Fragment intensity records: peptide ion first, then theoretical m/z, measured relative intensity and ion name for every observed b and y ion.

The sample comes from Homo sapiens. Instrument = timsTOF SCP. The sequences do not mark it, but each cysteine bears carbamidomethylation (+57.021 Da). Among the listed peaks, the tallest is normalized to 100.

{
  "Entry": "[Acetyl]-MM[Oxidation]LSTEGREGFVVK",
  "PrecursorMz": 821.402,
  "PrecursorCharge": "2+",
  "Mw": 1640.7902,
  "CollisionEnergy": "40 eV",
  "peaks": {"321.0937": [100, "b2+"],"434.1778": [49, "b3+"],"891.5047": [72, "y8+"],"1020.5472": [58, "y9+"],"1208.6270": [96, "y11+"],"1396.6235": [51, "b12+"],"1495.6920": [92, "b13+"]}
}

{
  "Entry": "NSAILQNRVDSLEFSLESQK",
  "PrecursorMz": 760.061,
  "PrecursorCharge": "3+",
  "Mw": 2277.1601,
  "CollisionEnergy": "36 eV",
  "peaks": {"273.1194": [73, "b3+"],"362.2034": [58, "y3+"],"386.2034": [88, "b4+"],"499.2875": [58, "b5+"],"627.3461": [25, "b6+"],"691.3621": [51, "y6+"],"838.4305": [10, "y7+"],"890.4472": [88, "y15++"],"946.9893": [84, "y16++"],"1003.5313": [81, "y17++"],"1066.5345": [100, "b19++"],"1198.6174": [25, "b11+"]}
}

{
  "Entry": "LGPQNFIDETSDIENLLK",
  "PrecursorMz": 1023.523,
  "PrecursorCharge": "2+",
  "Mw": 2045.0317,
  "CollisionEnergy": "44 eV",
  "peaks": {"268.1656": [10, "b3+"],"396.2242": [96, "b4+"],"487.3239": [97, "y4+"],"616.3665": [76, "y5+"],"657.3355": [100, "b6+"],"729.4505": [99, "y6+"],"770.4196": [57, "b7+"],"885.4465": [96, "b8+"],"931.5095": [52, "y8+"],"1032.5571": [67, "y9+"],"1161.5997": [92, "y10+"]}
}